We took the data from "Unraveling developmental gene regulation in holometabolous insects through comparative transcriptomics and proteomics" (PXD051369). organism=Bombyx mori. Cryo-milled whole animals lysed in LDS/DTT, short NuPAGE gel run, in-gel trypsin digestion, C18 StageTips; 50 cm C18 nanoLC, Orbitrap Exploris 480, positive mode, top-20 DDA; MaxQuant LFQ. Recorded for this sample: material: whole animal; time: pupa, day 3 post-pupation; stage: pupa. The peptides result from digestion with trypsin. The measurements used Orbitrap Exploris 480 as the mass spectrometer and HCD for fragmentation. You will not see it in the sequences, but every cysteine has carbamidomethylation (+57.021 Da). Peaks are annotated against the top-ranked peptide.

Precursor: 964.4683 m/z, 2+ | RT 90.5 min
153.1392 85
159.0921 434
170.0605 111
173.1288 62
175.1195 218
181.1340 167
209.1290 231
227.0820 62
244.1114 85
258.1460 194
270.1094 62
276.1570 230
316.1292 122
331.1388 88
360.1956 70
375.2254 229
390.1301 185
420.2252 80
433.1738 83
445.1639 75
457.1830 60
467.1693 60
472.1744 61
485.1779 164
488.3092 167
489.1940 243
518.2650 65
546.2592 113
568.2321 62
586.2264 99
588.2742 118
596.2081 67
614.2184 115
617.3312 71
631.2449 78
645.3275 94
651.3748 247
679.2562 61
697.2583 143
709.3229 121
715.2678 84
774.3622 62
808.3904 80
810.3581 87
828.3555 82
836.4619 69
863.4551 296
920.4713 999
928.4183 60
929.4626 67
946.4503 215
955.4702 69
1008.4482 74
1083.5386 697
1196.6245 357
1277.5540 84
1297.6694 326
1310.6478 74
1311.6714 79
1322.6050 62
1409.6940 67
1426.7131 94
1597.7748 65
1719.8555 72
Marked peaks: [(276.1570, "y2"), (375.2254, "y3"), (488.3092, "y4"), (651.3748, "y5"), (863.4551, "y7"), (920.4713, "y8"), (1083.5386, "y9"), (1196.6245, "y10"), (1297.6694, "y11"), (1426.7131, "y12"), (1597.7748, "y14"), (244.1114, "b2"), (331.1388, "b3"), (631.2449, "b6"), (1008.4482, "b9"), (1277.5540, "b12"), (258.1460, "y2-18"), (1409.6940, "y12-17"), (485.1779, "b5-17"), (614.2184, "b6-17"), (715.2678, "b7-17"), (828.3555, "b8-17"), (270.1094, "internal GPD"), (433.1738, "internal YGPD"), (159.0921, "immonium W")]
Top hit: WGSGNETLYGPDYLVEK
Confidence: 0.90
Alternative assignments: n/a
Modifications: none
Chemical formula: C88H126N20O29
Calculated monoisotopic mass: 1926.9000 Da
Error: +11.5 ppm
Backbone bonds with an ion: 12 of 16
Measured neutral mass: 1926.922 Da